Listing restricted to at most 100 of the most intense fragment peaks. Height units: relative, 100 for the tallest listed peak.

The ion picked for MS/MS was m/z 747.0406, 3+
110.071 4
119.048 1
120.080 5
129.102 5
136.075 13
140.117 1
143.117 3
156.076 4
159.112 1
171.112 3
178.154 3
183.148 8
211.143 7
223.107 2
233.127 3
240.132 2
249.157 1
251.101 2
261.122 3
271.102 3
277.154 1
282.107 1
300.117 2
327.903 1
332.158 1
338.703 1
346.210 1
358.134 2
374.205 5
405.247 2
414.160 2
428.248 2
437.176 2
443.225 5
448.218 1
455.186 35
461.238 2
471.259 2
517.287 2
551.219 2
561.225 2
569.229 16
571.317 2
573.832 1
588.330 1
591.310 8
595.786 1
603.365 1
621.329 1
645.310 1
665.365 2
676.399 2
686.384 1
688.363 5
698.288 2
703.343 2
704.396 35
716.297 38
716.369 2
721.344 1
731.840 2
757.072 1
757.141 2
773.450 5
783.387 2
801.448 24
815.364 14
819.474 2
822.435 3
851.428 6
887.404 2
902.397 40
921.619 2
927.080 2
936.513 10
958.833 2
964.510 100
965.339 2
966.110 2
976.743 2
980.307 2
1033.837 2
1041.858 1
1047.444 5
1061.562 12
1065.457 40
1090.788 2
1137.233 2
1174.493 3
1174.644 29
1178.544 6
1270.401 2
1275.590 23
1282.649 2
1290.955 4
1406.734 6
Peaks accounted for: 110.071 -> H immonium | 120.080 -> F immonium | 136.075 -> Y immonium | 143.117 -> a2 | 156.076 -> y1 | 171.112 -> b2 | 183.148 -> internal IP-CO | 211.143 -> internal IP | 223.107 -> internal YS-CO | 233.127 -> internal PY-CO | 249.157 -> internal YI-CO | 251.101 -> internal YS | 261.122 -> internal PY | 271.102 -> y2 | 277.154 -> internal YI | 282.107 -> internal PSD-H2O | 300.117 -> internal PSD | 358.134 -> y3 | 374.205 -> internal YIP | 405.247 -> internal KYI | 414.160 -> internal NPSD | 428.248 -> b4 | 437.176 -> y4-H2O | 448.218 -> internal SVFN | 455.186 -> y4 | 461.238 -> internal PLYS | 471.259 -> internal IPYP | 551.219 -> y5-H2O | 569.229 -> y5 | 591.310 -> b5 | 676.399 -> a6 | 686.384 -> b6-H2O | 698.288 -> y6-H2O | 704.396 -> b6 | 716.297 -> y6 | 773.450 -> a7 | 801.448 -> b7 | 815.364 -> y7 | 902.397 -> y8 | 936.513 -> a8 | 964.510 -> b8 | 1047.444 -> y9-H2O | 1061.562 -> b9 | 1065.457 -> y9 | 1174.644 -> b10 | 1178.544 -> y10 | 1275.590 -> y11 | 1406.734 -> b12-H2O
Proposed peptide: GIEKYIPYPLYSVFNPSDH (0.99)
Mods: none | Molecular formula: C107H151N23O30 | Theoretical neutral mass: 2238.0997 Da | Share of listed intensity explained: 84% | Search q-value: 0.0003 | From protein: Serine protease HGFAC (HGFAC, E1BCW0) | Position in protein: 557-575 | Species: Bos taurus | Measured neutral mass: 2238.100 Da | Stretches of unproven order: G1-I2, E3-K4

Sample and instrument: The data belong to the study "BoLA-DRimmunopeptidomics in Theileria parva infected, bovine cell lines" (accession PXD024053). Taxonomy: Bos taurus. The peptides were measured without protease digestion.